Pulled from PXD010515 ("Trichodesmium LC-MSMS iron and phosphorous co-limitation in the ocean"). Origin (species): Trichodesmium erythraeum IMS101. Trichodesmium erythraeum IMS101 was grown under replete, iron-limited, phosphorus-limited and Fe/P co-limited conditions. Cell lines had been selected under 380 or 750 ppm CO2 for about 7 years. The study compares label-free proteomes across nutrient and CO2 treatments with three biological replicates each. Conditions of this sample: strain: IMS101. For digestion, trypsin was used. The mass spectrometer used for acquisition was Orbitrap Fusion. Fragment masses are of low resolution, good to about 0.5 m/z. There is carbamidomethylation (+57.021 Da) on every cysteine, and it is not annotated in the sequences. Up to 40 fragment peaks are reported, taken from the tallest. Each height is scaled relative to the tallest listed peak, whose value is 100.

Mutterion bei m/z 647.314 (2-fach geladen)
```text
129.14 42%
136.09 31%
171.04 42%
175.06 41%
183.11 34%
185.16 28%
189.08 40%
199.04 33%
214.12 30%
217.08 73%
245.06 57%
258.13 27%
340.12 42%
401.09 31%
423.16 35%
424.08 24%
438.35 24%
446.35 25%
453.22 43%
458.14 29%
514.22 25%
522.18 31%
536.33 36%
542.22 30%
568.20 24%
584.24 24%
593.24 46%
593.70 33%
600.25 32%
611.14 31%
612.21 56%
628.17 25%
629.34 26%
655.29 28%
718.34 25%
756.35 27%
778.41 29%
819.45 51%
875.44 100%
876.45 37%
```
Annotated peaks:
ion	m/z
y(3)	423.16
y(4)	536.33
y(6)	778.41
y(7)	875.44
y(7)^2	438.35
b(2)	217.08
b(6)	629.34
y(1)-H2O	129.14
y(2)-H2O	258.13
b(2)-H2O	199.04
b(4)-H2O	401.09
a(2)	189.08
y(7) M+1	876.45
Putative peptide: TDSDPLELFEK - 99%
Monoisotopic mass: 1292.6136 Da
Explained intensity: 37%
Backbone bonds with an ion: 6 of 10
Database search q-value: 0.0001
Organism: Trichodesmium erythraeum
Precursor neutral mass: 1292.613 Da
Order not shown by the fragments: T1-D2, S3-D4, F9-K11